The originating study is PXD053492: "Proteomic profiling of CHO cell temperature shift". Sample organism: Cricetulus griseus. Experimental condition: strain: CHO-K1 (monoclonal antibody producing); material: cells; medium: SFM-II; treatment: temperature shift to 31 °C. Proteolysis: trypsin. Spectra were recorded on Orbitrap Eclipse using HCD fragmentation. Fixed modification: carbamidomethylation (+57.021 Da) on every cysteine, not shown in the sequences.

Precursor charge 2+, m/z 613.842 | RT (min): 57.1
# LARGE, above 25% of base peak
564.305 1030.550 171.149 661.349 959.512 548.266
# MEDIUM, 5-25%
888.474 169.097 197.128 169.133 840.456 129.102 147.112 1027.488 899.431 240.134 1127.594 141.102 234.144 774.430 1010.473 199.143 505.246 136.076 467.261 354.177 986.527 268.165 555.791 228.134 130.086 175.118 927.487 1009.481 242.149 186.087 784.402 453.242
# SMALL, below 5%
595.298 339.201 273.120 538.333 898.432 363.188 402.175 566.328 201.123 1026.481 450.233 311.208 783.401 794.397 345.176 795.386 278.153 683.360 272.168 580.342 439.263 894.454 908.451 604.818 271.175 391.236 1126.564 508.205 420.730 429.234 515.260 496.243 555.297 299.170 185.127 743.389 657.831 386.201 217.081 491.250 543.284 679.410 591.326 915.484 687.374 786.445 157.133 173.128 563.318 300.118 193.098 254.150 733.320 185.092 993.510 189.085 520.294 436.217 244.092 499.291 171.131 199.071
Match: VPAANILGQESK
How sure: firm
Modifications: none
Bonds covered: 10 of 11
Source protein: Isovaleryl-CoA dehydrogenase, mitochondrial (Ivd, A0A9J7G720)
Residues: 289-300
Species: Cricetulus griseus
Assignments: 129.10 is y1-H2O+ | 130.09 is y1-NH3+ | 141.10 is PA-CO internal | 147.11 is y1+ | 169.10 is PA internal | 169.13 is a2+ | 186.09 is AN internal | 189.09 is ES-CO internal | 197.13 is b2+ | 199.07 is ES-H2O internal | 217.08 is ES internal | 228.13 is NI internal | 234.14 is y2+ | 240.13 is PAA internal | 268.17 is b3+ | 299.17 is ANI internal | 311.21 is a4+ | 339.20 is b4+ | 345.18 is y3-H2O+ | 354.18 is PAAN internal | 363.19 is y3+ | 436.22 is b5-NH3+ | 453.24 is b5+ | 467.26 is PAANI internal | 538.33 is a6+ | 548.27 is y5+ | 555.30 is y11-H2O++ | 555.79 is y11-NH3++ | 564.31 is y11++ | 566.33 is b6+ | 580.34 is PAANIL internal | 661.35 is y6+ | 679.41 is b7+ | 774.43 is y7+ | 888.47 is y8+ | 959.51 is y9+ | 1030.55 is y10+ | 1127.59 is y11+